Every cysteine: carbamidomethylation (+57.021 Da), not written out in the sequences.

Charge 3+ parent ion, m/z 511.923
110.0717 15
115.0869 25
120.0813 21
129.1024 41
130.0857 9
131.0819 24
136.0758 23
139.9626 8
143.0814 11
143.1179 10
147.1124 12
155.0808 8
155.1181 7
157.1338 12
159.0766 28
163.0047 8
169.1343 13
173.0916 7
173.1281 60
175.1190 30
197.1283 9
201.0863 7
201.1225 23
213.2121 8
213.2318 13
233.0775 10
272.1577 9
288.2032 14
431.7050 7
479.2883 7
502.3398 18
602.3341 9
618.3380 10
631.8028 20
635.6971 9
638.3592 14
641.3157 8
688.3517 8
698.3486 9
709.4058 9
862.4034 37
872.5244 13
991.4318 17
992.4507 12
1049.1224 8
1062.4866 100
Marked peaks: 175.1190: y_1+ | 618.3380: y_4+ | 862.4034: y_6+ | 431.7050: y_6++ | 1062.4866: y_8+ | 631.8028: y_10++ | 688.3517: y_11++ | 159.0766: b_2+ | 272.1577: b_3+ | 131.0819: a_2+
Interpretation: SAISIAEDEEWKR 0.50; alternatively SAISLAEDEEWKR 0.50

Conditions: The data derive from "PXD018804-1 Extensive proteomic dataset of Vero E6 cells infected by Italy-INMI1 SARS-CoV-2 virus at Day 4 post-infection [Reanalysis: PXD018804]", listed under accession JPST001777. Recorded for this sample: organism: Chlorocebus sabaeus and SARS-CoV-2; strain: Vero E6 cells; virus isolate Italy-INMI1; material: cells; treatment: SARS-CoV-2 infection; dose: multiplicity of infection 0.01; time: 4 days post-infection. Digestion protease: trypsin. Acquired on Q Exactive HF.